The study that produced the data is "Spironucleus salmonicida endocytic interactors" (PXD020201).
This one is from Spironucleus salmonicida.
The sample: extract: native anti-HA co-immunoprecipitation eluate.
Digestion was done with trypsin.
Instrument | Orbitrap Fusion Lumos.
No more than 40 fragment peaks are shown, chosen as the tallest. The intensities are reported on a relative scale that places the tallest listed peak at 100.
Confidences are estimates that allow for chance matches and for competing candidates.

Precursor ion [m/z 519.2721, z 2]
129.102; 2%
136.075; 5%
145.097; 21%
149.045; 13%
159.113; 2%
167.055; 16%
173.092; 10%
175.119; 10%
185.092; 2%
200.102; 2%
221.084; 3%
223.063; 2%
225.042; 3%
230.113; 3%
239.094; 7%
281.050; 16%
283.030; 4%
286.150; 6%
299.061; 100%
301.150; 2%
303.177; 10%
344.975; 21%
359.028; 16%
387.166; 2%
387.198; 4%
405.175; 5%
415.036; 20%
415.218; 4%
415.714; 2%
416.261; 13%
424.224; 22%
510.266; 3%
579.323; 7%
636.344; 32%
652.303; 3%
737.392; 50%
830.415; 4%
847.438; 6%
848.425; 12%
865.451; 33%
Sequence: TAQTGYIQR - 0.99
PTMs: none; Error: -0.5 ppm; Bond coverage: 7 of 8; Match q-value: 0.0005; From protein: DNA-directed RNA polymerase subunit (SS50377_14760, V6LKV8); Taxon: Spironucleus salmonicida; Order not fixed by the main ion series: T1-A2
Assignments: immonium Y at 136.075, a2 at 145.097, b2 at 173.092, y1 at 175.119, AQ internal at 200.102, QT internal at 230.113, y2-NH3 at 286.150, b3 at 301.150, y2 at 303.177, y3 at 416.261, y7-H2O^2 at 424.224, parent-H2O^2 at 510.266, y4 at 579.323, y5 at 636.344, y6 at 737.392, y7-H2O at 847.438, y7-NH3 at 848.425, y7 at 865.451